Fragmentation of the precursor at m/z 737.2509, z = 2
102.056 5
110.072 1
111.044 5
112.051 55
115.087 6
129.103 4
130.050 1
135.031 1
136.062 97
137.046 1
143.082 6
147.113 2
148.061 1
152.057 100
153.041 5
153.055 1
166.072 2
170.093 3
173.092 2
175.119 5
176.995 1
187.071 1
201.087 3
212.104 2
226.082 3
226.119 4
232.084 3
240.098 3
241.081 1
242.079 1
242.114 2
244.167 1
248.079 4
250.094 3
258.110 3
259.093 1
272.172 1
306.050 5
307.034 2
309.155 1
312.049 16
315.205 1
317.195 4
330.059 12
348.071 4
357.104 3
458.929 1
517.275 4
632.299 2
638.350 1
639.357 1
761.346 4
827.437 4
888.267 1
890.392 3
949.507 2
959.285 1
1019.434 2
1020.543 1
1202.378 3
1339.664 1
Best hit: GS(+79.97)DDEEEDAEAAR - high
Modified residues: phosphorylation on S2
Chemical formula: C52H81N16O32P
Mass error: -4.6 ppm
Share of listed intensity explained: 8%
Taxon: Neurospora crassa
Termini: one end was not made by the enzyme
Order not fixed by the main ion series: G1-D4, A9-E10
Explained peaks:
175.119	y1
317.195	y3
517.275	y5
632.299	y6
761.346	y7
890.392	y8
1019.434	y9
242.079	b3-H3PO4
357.104	b4-H3PO4
102.056	imm(E)

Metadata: Species: Neurospora crassa. Protein digestion was performed with trypsin. The measurements were made on Q Exactive.